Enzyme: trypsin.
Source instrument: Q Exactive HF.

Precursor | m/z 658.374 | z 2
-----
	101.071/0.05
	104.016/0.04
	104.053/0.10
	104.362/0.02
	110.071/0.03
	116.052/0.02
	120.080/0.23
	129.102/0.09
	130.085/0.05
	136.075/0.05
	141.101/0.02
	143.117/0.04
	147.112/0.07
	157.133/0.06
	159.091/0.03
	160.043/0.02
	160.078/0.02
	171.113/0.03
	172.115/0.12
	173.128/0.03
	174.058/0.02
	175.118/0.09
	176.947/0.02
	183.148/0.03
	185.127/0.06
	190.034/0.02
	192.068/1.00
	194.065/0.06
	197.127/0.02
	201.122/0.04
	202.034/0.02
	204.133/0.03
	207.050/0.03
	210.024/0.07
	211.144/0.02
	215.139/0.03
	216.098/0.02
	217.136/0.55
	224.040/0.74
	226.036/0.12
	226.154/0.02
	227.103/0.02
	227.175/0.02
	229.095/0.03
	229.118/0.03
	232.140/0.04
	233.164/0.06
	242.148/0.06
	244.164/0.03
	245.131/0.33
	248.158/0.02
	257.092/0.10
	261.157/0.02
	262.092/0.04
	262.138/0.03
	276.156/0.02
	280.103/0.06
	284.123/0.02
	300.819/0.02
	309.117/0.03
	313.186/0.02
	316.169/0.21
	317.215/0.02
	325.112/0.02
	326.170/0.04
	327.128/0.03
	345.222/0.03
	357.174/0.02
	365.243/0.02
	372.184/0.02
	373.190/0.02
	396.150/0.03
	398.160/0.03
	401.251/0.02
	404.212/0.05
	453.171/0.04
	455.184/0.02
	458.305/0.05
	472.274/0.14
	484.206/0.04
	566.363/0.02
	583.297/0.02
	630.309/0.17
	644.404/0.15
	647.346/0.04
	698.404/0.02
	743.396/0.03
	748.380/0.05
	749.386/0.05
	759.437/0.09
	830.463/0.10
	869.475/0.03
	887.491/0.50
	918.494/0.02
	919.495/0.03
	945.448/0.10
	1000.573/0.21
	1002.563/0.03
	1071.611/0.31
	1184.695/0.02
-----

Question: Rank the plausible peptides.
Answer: MIALGADSVLLGR
Reliability: 0.99
Could also be: -

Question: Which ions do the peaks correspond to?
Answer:
m/z 104.05: M immonium
m/z 175.12: y1
m/z 217.14: a2
m/z 232.14: y2
m/z 242.15: int(ALG)
m/z 245.13: b2
m/z 313.19: int(ALGA)
m/z 316.17: b3
m/z 345.22: y3
m/z 357.17: int(LGAD)
m/z 458.31: y4
m/z 644.40: y6
m/z 759.44: y7
m/z 830.46: y8
m/z 869.48: y9-18
m/z 887.49: y9
m/z 1000.57: y10
m/z 1071.61: y11
m/z 1184.70: y12